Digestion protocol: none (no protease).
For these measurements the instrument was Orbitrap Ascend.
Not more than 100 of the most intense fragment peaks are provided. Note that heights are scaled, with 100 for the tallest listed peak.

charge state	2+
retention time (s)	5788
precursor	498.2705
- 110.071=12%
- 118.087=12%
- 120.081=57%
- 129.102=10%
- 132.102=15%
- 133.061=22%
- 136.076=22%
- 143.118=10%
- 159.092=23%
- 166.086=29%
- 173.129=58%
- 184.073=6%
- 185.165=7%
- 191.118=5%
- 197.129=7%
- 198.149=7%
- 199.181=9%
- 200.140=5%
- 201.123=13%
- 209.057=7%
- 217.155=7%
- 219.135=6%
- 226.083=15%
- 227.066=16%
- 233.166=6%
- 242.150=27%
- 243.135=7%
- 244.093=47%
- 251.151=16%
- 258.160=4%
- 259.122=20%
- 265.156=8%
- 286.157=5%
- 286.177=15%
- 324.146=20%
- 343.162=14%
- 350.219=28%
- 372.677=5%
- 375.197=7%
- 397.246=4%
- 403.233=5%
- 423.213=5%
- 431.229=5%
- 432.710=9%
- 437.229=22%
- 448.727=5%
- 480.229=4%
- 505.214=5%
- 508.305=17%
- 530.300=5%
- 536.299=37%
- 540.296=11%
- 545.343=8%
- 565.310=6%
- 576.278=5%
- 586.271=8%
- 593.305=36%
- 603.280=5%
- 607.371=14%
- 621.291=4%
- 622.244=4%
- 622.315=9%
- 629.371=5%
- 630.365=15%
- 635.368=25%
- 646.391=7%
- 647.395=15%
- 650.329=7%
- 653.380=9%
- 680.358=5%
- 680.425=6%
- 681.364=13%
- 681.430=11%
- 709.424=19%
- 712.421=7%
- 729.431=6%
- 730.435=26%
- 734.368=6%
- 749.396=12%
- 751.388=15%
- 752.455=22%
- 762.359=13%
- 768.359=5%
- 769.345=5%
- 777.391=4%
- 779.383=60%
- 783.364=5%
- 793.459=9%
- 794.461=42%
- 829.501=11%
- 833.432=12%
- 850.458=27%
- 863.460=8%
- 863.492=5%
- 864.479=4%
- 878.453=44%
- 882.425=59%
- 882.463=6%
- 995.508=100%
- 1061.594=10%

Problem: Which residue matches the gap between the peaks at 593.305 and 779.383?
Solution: It works out to 186.078, which fits tryptophan (W) (residue mass 186.079).

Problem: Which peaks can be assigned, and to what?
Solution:
118.087  y1
217.155  y2
403.233  y3
540.296  y4
653.380  y5
244.093  b2
343.162  b3
593.305  b5
779.383  b6
878.453  b7
226.083  b2-H2O
227.066  b2-NH3
576.278  b5-NH3
762.359  b6-NH3
565.310  a5
751.388  a6
850.458  a7
350.219  int VLH
423.213  int HWV
437.229  int LHW
536.299  int VLHW
110.071  imm. H
159.092  imm. W

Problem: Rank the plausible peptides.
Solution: DQVLHWVV
Estimated probability: 0.99
Not ruled out: nothing close

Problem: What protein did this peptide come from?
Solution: GA-binding protein alpha chain (GABPA, Q06546), residues 192 to 199.

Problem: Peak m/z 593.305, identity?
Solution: The ion at m/z 593.305 is b5, corresponding to the first 5 residues (DQVLH), charge 1+.

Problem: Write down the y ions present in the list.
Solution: y1, y2, y3, y4 and y5.

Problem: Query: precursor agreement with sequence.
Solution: That is an error of +2.8 ppm, since the calculated m/z is 498.2691.